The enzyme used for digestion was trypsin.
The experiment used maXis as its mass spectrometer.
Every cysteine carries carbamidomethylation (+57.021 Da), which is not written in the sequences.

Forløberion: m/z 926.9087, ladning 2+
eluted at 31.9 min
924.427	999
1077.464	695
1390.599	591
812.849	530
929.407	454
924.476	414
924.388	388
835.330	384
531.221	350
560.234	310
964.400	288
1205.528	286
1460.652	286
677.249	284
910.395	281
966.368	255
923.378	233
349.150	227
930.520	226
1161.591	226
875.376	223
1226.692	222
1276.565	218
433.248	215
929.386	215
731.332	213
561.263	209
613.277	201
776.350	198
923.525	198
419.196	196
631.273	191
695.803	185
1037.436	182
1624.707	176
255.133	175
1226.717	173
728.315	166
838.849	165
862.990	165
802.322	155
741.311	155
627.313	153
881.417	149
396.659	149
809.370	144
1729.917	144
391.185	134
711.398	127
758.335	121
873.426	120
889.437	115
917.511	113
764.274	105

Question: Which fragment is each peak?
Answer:
* 1077.464 = y9
* 1390.599 = y12
* 812.849 = y14++
* 835.330 = y7
* 531.221 = int(QLEC)
* 560.234 = b5-NH3
* 1205.528 = y10
* 349.150 = int(YAN)
* 1276.565 = y11
* 731.332 = y13++
* 561.263 = y5
* 776.350 = b7
* 419.196 = y3
* 631.273 = b6-NH3
* 695.803 = y12++
* 1624.707 = y14
* 758.335 = b7-H2O
* 889.437 = b8

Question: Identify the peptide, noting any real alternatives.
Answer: VEYANAQLECNAADER
Confidence: 99%

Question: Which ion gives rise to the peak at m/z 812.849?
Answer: m/z 812.849 is due to y14++, that is, the last 14 residues (YANAQLECNAADER), charge 2+.

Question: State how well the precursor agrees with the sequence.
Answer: Calculation gives m/z 926.9101, hence an error of -1.6 ppm.

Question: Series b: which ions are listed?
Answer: b7 and b8.

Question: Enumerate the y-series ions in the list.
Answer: y3, y5, y7, y9, y10, y11, y12, y13 and y14.